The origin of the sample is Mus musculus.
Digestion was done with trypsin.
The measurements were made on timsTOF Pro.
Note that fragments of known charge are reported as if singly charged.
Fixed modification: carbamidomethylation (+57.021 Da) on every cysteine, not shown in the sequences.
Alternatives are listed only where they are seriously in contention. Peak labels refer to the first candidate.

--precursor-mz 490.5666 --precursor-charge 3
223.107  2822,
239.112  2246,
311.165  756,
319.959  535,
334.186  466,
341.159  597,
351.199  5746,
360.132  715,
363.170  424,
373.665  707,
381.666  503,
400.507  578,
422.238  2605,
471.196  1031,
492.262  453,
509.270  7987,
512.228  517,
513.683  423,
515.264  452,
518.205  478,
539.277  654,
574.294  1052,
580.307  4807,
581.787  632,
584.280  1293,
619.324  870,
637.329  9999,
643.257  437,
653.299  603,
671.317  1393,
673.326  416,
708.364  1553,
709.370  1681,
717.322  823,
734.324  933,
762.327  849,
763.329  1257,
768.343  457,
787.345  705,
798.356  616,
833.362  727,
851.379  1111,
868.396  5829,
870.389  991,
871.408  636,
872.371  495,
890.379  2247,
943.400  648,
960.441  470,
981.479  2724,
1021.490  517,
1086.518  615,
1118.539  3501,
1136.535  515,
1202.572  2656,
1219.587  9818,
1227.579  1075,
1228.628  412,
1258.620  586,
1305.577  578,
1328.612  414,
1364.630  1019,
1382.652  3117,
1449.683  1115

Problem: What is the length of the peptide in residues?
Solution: The peptide is 14 residues long.

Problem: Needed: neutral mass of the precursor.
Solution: 1468.678 Da, from (m/z − 1.00728) × 3.

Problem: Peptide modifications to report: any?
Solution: No, nothing to report.

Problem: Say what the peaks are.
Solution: 223.11 (a2), 239.11 (TH internal), 351.20 (y3), 360.13 (CAGA internal), 381.67 (b6^2), 422.24 (y4), 471.20 (b4-18), 509.27 (y5), 512.23 (THIC internal), 515.26 (YTHI internal), 580.31 (y6), 584.28 (b5-18), 619.32 (y7-18), 637.33 (y7), 708.36 (y8), 734.32 (a6), 762.33 (b6), 833.36 (b7), 868.40 (y9), 872.37 (b8-18), 890.38 (b8), 943.40 (b9-18), 981.48 (y10), 1118.54 (y11), 1219.59 (y12), 1364.63 (y13-18), 1382.65 (y13)

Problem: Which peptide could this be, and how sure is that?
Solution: SYTHICAGASAFGK 99%